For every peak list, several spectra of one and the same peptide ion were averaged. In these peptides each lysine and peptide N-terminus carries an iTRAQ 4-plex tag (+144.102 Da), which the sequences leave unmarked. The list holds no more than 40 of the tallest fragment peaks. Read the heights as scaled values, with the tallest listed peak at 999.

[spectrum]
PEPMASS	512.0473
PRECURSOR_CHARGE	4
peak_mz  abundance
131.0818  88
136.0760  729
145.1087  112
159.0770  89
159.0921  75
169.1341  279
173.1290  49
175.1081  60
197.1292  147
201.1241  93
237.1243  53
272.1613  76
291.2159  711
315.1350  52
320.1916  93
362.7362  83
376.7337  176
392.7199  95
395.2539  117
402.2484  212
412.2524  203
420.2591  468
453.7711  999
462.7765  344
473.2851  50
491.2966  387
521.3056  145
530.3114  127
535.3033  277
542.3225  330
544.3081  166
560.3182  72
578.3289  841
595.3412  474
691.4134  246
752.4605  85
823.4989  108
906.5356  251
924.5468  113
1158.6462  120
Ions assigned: 291.2159 -> y1, 420.2591 -> y2, 491.2966 -> y3, 578.3289 -> y4, 691.4134 -> y5, 395.2539 -> b2, 542.3225 -> b3, 320.1916 -> b4^2, 752.4605 -> b5, 376.7337 -> b5^2, 823.4989 -> b6, 412.2524 -> b6^2, 924.5468 -> b7, 462.7765 -> b7^2, 544.3081 -> b8^2, 1158.6462 -> b9, 402.2484 -> y2-18, 473.2851 -> y3-18, 560.3182 -> y4-18, 906.5356 -> b7-18, 453.7711 -> b7-18^2, 535.3033 -> b8-18^2, 131.0818 -> internal SA-28, 159.0770 -> internal SA, 169.1341 -> internal PV-28, 173.1290 -> internal IS-28, 197.1292 -> internal PV, 201.1241 -> internal IS, 272.1613 -> internal ISA, 136.0760 -> imm Y, 145.1087 -> tag ion
ID: IHFPLATYAPVISAEK
Probability correct: 0.99
PTMs: only the fixed ones | Chemical formula: C92[13C]6H153N21[15N]2O24 | Calculated monoisotopic mass: 2044.1601 Da | Order taken from the database: I1-H2, P10-V11

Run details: Organism(s): Plasmodium falciparum. The data were collected using HCD fragmentation.